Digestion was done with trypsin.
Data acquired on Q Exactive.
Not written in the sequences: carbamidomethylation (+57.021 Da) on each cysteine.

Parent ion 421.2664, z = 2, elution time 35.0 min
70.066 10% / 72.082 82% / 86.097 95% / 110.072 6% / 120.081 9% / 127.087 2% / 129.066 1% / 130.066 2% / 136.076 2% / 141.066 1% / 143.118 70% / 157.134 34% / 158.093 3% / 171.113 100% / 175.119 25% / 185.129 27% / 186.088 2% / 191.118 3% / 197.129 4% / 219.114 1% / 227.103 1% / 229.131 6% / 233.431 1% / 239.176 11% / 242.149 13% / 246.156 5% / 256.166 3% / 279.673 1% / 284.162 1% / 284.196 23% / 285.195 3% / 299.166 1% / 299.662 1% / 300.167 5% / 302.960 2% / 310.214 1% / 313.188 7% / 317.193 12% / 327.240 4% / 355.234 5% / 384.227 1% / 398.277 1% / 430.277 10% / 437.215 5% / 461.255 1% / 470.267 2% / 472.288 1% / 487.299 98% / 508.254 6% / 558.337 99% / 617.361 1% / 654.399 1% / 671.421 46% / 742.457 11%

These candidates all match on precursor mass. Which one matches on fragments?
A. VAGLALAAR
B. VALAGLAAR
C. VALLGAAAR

Choose B, VALAGLAAR. b and y ion matches: 7 for A, 12 for B and 9 for C.

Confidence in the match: 99%
Annotation: 72.08 -> Imm-V | 86.10 -> Imm-L/I | 129.07 -> int(AG) | 143.12 -> a2 | 157.13 -> int(AL-28) | 158.09 -> y1-17 | 171.11 -> b2 | 175.12 -> y1 | 185.13 -> int(AL) | 229.13 -> y2-17 | 242.15 -> int(LAG) | 246.16 -> y2 | 256.17 -> int(ALA) | 279.67 -> y6(2+) | 284.20 -> b3 | 300.17 -> y3-17 | 313.19 -> int(ALAG) | 317.19 -> y3 | 327.24 -> a4 | 355.23 -> b4 | 430.28 -> y4 | 487.30 -> y5 | 558.34 -> y6 | 654.40 -> y7-17 | 671.42 -> y7 | 742.46 -> y8